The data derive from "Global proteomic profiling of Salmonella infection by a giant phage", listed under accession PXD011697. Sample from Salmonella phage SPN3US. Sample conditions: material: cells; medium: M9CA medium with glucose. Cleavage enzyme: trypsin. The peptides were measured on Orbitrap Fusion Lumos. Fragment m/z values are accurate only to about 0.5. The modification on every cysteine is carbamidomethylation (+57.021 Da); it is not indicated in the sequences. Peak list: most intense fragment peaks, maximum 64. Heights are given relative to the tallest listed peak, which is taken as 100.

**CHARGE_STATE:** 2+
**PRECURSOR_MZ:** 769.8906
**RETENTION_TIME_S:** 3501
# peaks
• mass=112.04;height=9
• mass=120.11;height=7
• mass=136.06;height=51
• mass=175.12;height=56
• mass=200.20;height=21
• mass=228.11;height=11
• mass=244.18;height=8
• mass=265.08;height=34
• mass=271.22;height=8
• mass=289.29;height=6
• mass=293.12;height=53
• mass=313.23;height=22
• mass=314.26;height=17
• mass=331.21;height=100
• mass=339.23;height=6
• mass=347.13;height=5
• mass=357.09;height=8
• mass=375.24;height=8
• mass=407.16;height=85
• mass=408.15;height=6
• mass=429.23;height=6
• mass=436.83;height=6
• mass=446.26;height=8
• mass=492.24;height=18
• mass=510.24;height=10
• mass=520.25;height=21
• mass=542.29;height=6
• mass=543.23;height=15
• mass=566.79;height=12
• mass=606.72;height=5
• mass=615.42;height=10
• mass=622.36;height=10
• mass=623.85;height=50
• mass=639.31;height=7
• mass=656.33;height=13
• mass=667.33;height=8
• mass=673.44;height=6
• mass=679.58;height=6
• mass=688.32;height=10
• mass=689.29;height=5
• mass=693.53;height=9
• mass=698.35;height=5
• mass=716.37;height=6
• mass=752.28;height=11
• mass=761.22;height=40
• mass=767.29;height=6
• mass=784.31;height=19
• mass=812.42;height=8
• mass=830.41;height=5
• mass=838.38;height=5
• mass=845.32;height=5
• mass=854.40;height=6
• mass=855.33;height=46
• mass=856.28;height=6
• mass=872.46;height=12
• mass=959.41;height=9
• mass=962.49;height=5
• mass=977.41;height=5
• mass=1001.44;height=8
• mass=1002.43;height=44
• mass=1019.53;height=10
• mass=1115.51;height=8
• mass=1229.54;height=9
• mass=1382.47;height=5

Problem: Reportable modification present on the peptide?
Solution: No, none to report.

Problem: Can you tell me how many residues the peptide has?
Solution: The peptide has 12 residues.

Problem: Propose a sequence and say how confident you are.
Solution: YENLFAQLNDRR, probability 0.99

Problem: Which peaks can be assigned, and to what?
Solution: imm F (120.11), y1 (175.12), a2 (265.08), b2 (293.12), y2-H2O (313.23), y2 (331.21), b3 (407.16), b3 M+1 (408.15), y3-NH3 (429.23), y7^2+ (436.83), y3 (446.26), a4 (492.24), y8^2+ (510.24), b4 (520.25), y4-H2O (542.29), y4-NH3 (543.23), y9^2+ (566.79), y10^2+ (623.85), a5 (639.31), y5-NH3 (656.33), b5 (667.33), y5 (673.44), y11^2+ (688.32), precursor-H2O^2+ (761.22), y6-NH3 (784.31), a7 (838.38), y7-H2O (854.40), y7 (872.46), b8-NH3 (962.49), y8-H2O (1001.44), y8 (1019.53), y9-NH3 (1115.51)

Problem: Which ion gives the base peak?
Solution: m/z 331.21 is y2: the last 2 residues (RR), charge 1+.

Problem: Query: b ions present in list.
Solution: b2, b3, b4 and b5.